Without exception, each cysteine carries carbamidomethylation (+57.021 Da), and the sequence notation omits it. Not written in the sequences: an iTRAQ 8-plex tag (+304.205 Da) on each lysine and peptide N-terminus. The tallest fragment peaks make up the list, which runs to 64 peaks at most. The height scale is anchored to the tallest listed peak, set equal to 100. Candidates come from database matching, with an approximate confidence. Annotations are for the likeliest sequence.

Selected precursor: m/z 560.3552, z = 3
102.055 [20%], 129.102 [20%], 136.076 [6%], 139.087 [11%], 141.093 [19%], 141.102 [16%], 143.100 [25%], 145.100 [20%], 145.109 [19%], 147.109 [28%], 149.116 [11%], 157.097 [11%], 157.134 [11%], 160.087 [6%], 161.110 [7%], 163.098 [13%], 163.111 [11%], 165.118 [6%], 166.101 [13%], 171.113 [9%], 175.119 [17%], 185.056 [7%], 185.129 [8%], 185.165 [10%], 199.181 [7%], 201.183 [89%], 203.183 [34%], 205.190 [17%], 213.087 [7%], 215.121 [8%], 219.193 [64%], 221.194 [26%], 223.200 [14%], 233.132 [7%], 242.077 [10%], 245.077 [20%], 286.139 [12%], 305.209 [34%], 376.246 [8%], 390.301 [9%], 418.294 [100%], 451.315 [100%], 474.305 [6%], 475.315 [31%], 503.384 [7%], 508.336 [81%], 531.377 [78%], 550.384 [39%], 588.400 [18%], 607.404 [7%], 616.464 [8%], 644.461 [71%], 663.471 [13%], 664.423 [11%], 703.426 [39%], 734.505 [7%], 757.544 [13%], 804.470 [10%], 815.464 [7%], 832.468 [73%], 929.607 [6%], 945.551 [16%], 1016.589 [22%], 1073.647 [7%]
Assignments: Imm-E 102.055; int. GID 286.139; cleaved tag 305.209; a1 390.301; b1 418.294; y1 451.315; b2 475.315; y2 550.384; b3 588.400; y3 663.471; b4 703.426; y4 734.505; a5 804.470; b5 832.468; b6 945.551; b7 1016.589; y7-H2O 1073.647
Possible peptides:
* LGIDEIALVK | 99%
Mods: only the fixed ones; Calculated monoisotopic mass: 1678.0490 Da; Bond coverage: 9 of 9; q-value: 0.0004

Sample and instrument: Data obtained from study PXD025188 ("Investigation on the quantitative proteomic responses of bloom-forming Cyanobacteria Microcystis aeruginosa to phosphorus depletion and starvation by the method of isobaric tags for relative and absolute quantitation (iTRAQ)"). The analysed material came from Microcystis aeruginosa. Experimental condition: strain: FACHB-905; material: cells; medium: BG-11 with varied phosphorus; time: 7 days; mixed conditions: phosphorus 5.4 mg/L (2 replicates), 0.054 mg/L (3 replicates), 0 mg/L (3 replicates); fraction: SCX fraction 5. Enzymatic digestion was performed using trypsin. Acquisition details: instrument Q Exactive HF, fragmentation HCD.